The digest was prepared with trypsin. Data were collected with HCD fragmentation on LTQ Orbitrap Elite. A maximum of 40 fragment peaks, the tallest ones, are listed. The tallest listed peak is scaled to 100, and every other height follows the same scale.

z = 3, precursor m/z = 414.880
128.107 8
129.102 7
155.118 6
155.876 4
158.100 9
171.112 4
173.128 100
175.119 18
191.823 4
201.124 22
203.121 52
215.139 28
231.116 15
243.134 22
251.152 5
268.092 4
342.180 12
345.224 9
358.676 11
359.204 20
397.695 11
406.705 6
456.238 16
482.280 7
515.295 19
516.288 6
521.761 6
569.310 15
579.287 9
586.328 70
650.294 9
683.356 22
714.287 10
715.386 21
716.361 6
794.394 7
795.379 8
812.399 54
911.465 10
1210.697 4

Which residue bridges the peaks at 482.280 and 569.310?
Gap 87.030: serine (S), residue mass 87.032.

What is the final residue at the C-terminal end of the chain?
R, that is, arginine.

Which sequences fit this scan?
TVMVENSHGLR, probability 0.99

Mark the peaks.
175.119 is y1 | 345.224 is y3 | 482.280 is y4 | 569.310 is y5 | 683.356 is y6 | 342.180 is y6(2+) | 812.399 is y7 | 406.705 is y7(2+) | 911.465 is y8 | 456.238 is y8(2+) | 521.761 is y9(2+) | 201.124 is b2 | 794.394 is y7-18 | 795.379 is y7-17 | 397.695 is y7-18(2+) | 173.128 is a2 | 171.112 is internal-GL | 203.121 is internal-VM-28 | 231.116 is internal-VM

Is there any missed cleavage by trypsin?
No site was missed.